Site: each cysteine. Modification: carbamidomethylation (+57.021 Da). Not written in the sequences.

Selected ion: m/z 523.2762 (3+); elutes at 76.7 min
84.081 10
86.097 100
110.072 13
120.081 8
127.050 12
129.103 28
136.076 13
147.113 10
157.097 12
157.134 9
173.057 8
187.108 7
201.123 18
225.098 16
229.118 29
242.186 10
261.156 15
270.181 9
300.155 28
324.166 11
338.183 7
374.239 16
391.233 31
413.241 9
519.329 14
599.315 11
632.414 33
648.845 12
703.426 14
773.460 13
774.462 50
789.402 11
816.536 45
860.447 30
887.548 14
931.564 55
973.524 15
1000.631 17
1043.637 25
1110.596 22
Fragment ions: 147.113 [y1 +K], 261.156 [y3 +GG], 374.239 [y4 +L], 789.402 [y8], 860.447 [y9 +A], 973.524 [y10 +I], 1110.596 [y11 +H], 599.315 [y12²⁺ +S], 648.845 [y13²⁺ +V], 173.057 [b2 +GD], 129.103 [y1-H2O], 187.108 [y2-NH3], 270.181 [int VLG], 324.166 [int VSH], 338.183 [int SHI], 84.081 [imm K-NH3], 86.097 [imm L/I], 110.072 [imm H]
Best hit: GDVVSHIASDNVLGGK
Confidence in the match: near certain
PTMs: none
Explained intensity: 41%
Backbone bonds with an ion: 10 of 15
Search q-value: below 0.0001
Observed mass: 1566.807 Da
Order not fixed by the main ion series: G1-D2, S9-V12
Likely also present: IDAIIKPFK, 2+, precursor 522.83. Ions: 229.118 [b2], 300.155 [b3], 391.233 [y3], 413.241 [b4], 519.329 [y4], 632.414 [y5], 816.536 [y7], 931.564 [y8]

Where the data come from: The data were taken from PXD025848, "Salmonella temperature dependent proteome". Origin (species): Salmonella enterica subsp. enterica serovar Typhimurium str. 14028S. Experimental condition: strain: 14028s (NCTC 12023); genotype: wild type; material: whole cell lysate; treatment: growth temperature 20 °C; medium: LB medium. Protein digestion was performed with trypsin. Measured on Q Exactive.